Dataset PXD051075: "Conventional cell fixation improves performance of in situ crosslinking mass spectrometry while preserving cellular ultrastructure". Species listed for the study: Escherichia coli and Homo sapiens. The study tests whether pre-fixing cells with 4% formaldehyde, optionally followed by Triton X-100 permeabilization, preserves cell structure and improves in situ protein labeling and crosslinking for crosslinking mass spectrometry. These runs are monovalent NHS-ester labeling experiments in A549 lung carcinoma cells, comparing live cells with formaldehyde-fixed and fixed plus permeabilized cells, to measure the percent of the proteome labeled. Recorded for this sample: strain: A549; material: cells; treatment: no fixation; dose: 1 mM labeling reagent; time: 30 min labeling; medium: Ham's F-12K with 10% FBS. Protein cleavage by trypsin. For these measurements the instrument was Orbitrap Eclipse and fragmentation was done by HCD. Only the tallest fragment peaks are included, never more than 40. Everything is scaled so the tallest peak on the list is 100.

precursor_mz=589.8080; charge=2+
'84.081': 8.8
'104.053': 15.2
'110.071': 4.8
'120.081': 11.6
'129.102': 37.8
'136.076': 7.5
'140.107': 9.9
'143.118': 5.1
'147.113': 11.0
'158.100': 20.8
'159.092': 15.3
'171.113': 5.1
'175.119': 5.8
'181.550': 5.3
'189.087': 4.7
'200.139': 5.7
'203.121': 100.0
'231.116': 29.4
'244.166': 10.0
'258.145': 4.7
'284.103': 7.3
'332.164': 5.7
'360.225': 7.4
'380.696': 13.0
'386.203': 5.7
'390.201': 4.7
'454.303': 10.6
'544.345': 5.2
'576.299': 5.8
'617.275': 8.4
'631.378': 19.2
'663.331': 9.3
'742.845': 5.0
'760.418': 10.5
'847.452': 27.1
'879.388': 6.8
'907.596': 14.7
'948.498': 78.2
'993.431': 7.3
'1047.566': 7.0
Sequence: MVTSESK[Propionyl]NVK
Estimated probability: 0.90
Modifications: propionylation on K7; Chemical formula: C49H87N13O18S; Explained intensity: 65%; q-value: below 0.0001; Protein's organism: Homo sapiens; Neutral mass: 1177.601 Da; Order not fixed by the main ion series: N8-V9
Assigned peaks: a2 at 203.121, y8 at 948.498, y1-H2O at 129.102, b2 at 231.116, y7 at 847.452, y5 at 631.378, immonium M at 104.053, y1 at 147.113, y6 at 760.418, immonium K-NH3 at 84.081, y3 at 360.225, y9 at 1047.566, internal-SK[Propionyl]N at 386.203, b3 at 332.164, y4 at 544.345, internal-TS at 189.087